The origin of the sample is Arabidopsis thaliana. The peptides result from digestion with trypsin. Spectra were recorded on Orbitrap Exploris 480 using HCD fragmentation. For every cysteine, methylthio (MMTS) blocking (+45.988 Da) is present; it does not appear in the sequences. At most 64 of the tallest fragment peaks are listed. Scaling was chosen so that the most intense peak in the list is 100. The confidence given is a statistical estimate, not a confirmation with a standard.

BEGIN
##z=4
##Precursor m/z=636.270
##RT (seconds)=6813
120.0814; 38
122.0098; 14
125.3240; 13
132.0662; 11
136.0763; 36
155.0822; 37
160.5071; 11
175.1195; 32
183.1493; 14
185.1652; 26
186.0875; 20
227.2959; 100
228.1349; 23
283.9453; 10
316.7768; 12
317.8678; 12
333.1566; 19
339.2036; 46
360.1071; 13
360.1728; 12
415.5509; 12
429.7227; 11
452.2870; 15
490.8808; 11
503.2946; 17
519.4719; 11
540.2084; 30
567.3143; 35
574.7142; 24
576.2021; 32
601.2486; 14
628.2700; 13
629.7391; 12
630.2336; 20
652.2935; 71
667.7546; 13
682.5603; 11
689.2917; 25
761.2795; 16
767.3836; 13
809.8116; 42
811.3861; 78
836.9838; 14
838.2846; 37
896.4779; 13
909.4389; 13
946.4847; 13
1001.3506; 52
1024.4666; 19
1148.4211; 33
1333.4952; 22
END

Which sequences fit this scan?
PLQLDEDLPGMGQFYCLHCDR (very high)

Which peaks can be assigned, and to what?
175.12 → y1
576.20 → y4
689.29 → y5
838.28 → y6
1001.35 → y7
1148.42 → y8
574.71 → y8^2
1333.50 → y10
761.28 → y12^2
809.81 → y13^2
540.21 → y13^3
339.20 → b3
452.29 → b4
567.31 → b5
811.39 → b7
629.74 → y9-H2O^2
630.23 → y9-NH3^2
183.15 → a2
155.08 → int PG
186.09 → int GQ
333.16 → int GQF
360.11 → int DED
120.08 → immonium F
136.08 → immonium Y

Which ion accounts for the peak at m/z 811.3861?
Identity of m/z 811.3861: b7 - the first 7 residues (PLQLDED), charge 1+.

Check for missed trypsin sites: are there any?
Zero missed sites.

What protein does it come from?
Expressed protein (At2g36930, Q9SJL4), residues 45 to 65; it is shared, with other genes numbering 3.

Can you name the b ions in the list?
b3, b4, b5 and b7.